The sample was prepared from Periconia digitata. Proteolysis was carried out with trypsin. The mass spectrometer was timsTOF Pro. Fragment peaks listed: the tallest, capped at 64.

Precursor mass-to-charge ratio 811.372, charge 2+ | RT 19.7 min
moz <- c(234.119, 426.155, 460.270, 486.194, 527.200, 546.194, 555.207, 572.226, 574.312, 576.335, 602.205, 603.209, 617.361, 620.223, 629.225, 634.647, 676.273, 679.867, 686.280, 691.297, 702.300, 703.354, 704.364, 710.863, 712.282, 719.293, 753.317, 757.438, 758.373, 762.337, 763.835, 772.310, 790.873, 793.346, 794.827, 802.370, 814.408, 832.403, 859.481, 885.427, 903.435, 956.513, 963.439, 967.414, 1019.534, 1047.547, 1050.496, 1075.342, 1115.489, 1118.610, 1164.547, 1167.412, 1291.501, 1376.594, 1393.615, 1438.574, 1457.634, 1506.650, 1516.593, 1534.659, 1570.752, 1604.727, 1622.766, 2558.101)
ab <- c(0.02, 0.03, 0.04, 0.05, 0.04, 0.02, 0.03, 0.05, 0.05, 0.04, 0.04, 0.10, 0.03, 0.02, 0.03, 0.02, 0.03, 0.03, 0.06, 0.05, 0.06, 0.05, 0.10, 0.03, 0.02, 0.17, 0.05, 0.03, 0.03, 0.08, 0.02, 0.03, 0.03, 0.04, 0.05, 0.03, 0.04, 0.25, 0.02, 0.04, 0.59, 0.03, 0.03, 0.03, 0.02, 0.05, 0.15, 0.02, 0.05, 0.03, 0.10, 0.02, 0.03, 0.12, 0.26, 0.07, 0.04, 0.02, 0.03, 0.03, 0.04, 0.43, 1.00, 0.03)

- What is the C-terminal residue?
  The residue is lysine (K).

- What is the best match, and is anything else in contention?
  1. VENDNFAEENEALK - secure, 99%

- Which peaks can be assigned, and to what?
    460.270 y4
  574.312 y5
  703.354 y6
  832.403 y7
  903.435 y8
  1050.496 y9
  1164.547 y10
  1393.615 y12
  572.226 b5
  719.293 b6
  1291.501 b11
  885.427 y8-H2O
  1376.594 y12-NH3
  753.317 y13-NH3^2
  555.207 b5-NH3
  772.310 b7-H2O
  1457.634 b13-H2O
  691.297 a6
  802.370 precursor-H2O^2

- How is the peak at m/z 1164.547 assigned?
  m/z 1164.547: y10, the last 10 residues (NFAEENEALK), charge 1+.

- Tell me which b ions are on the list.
  b5, b6 and b11.

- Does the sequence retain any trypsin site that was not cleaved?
  Count: 0.